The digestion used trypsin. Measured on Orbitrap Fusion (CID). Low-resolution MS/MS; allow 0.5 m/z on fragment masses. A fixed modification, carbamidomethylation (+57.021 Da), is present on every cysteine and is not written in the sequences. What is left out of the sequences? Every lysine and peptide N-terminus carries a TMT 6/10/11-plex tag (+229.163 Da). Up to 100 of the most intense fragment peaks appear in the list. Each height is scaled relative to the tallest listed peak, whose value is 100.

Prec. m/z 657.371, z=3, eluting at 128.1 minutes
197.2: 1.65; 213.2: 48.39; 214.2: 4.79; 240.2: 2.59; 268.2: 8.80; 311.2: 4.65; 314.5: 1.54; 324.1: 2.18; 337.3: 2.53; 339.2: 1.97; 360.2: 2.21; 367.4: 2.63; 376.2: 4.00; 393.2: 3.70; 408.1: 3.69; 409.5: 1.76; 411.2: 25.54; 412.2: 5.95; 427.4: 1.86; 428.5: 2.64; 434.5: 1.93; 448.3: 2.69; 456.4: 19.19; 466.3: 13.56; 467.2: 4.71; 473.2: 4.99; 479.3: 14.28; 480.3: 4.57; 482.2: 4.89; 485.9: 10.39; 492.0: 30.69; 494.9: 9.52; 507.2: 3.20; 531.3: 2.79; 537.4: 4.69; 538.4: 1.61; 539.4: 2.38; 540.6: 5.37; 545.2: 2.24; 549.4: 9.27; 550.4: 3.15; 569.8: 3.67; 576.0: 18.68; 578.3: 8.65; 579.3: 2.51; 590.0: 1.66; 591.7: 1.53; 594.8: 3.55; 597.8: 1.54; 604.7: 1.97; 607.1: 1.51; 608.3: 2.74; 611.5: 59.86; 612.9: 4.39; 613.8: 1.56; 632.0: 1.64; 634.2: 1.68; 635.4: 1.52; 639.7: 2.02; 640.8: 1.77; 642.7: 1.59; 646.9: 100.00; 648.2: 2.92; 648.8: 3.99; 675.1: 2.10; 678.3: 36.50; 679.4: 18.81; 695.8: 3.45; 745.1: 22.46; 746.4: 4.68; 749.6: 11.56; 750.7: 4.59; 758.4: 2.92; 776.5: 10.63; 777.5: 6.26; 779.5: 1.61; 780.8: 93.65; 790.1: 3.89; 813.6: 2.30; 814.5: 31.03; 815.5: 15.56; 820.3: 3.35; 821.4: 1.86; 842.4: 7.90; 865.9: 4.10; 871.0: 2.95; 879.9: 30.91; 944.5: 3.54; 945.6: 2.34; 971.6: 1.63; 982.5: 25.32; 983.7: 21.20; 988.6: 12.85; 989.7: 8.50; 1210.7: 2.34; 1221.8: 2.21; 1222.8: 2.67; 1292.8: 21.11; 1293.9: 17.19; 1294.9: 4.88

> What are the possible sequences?
  FATPPAPAPAAAPVAPTPP (firm)

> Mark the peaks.
213.2: y2, 393.2: y4-H2O, 411.2: y4, 412.2: y4 13C, 448.3: b2, 456.4: b7^2, 482.2: y5, 485.9: y11-H2O^2, 492.0: b8^2, 549.4: b3, 550.4: b3 13C, 576.0: b10^2, 611.5: b11^2, 646.9: b12^2, 678.3: y7, 679.4: y7 13C, 745.1: b14^2, 749.6: y8, 750.7: y8 13C, 780.8: b15^2, 814.5: b6, 815.5: b6 13C, 879.9: b17^2, 982.5: b8, 988.6: y11, 989.7: y11 13C, 1221.8: b11, 1292.8: b12, 1293.9: b12 13C

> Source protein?
Ribosomal RNA-processing protein 43 (PAPYR_3458, A0ABQ8UUM0), residues 333 to 351.

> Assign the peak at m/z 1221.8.
That's b11 at m/z 1221.8, in other words the first 11 residues (FATPPAPAPAA), charge 1+.

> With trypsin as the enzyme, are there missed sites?
None present.

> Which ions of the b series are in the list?
b2, b3, b6, b7, b8, b10, b11, b12, b14, b15 and b17.